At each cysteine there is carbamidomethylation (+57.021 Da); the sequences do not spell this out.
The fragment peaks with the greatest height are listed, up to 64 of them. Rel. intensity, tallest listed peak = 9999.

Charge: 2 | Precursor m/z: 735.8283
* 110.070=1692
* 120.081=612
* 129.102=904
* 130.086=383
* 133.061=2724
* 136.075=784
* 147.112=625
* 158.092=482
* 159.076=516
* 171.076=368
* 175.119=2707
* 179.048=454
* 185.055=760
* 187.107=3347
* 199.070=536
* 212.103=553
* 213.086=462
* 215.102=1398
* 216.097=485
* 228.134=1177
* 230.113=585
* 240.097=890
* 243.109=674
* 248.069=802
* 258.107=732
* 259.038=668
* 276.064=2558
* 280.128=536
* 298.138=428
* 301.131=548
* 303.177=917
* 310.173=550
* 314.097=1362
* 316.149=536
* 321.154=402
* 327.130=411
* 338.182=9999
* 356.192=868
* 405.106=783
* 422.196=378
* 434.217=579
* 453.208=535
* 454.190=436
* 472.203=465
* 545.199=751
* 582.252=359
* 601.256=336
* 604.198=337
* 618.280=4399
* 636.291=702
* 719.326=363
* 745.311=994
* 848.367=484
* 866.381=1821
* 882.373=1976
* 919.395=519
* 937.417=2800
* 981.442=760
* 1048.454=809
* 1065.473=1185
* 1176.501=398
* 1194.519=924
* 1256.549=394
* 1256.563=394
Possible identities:
#1 DVTSSVHYEN(deam)YR 99%
Modified residues: deamidation on N10; Formula: C63H91N17O24; Precursor error: -0.2 ppm; Neutral mass: 1469.642 Da
Explained peaks: 175.119 = y1, 338.182 = y2, 453.208 = y3, 582.252 = y4, 745.311 = y5, 882.373 = y6, 981.442 = y7, 1256.549 = y10, 215.102 = b2, 316.149 = b3, 158.092 = y1-NH3, 321.154 = y2-NH3, 298.138 = b3-H2O, 472.203 = b5-H2O, 187.107 = a2, 545.199 = int(HYEN(deam)), 110.070 = immonium H, 136.075 = immonium Y

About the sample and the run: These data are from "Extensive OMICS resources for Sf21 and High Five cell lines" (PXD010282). The study's record names Spodoptera frugiperda and Trichoplusia ni. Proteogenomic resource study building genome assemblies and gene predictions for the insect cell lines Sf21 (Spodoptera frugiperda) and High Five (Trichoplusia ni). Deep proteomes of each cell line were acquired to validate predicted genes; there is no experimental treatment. Experimental condition: strain: Sf21; material: cells; extract: tryptic peptides, high pH reversed-phase prefractionated; method: MaxQuant Andromeda peak list, HCD FTMS. Proteins were proteolysed with trypsin. These are deconvoluted peaks, so an ion of higher charge, the precursor included, can appear at its 1+ m/z.